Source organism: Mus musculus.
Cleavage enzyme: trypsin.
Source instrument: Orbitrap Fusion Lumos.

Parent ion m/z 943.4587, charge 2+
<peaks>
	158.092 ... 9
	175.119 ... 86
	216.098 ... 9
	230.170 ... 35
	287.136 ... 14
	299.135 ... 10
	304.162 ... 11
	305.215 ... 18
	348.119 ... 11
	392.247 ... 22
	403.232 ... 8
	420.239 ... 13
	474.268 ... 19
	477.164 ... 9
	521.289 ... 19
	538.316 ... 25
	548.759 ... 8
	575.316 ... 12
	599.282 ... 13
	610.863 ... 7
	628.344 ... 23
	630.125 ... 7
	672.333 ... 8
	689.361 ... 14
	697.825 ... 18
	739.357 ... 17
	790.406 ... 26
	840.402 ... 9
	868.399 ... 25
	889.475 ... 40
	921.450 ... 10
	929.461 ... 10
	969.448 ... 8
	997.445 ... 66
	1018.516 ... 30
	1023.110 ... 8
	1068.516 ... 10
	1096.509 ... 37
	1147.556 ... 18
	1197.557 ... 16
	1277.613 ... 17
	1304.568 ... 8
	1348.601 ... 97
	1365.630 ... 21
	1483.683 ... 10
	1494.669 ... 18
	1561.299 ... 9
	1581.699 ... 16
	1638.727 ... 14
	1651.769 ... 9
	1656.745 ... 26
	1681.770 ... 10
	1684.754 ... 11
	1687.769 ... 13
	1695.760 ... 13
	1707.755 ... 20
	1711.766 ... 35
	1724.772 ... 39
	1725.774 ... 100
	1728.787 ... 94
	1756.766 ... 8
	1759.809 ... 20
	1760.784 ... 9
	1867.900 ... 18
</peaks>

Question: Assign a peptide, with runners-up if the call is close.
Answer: [TMTpro]-SEW[Dioxidation]EEVTNTAVER (highly likely, 90%)

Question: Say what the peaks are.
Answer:
- y1, 175.12
- y2, 304.16
- y3, 403.23
- y4, 474.27
- y5, 575.32
- y6, 689.36
- y7, 790.41
- y8, 889.48
- y9, 1018.52
- y10, 1147.56
- y11, 1365.63
- y12, 1494.67
- b1, 392.25
- b2, 521.29
- b3, 739.36
- b4, 868.40
- b5, 997.45
- b6, 1096.51
- b7, 1197.56
- b10, 1483.68
- y1-17, 158.09
- y2-17, 287.14
- y6-17, 672.33
- y11-17, 1348.60
- a4, 840.40
- a5, 969.45
- a6, 1068.52
- int TN, 216.10
- int EW[Dioxidation], 348.12
- int EW[Dioxidation]E, 477.16
- intact tag, 305.22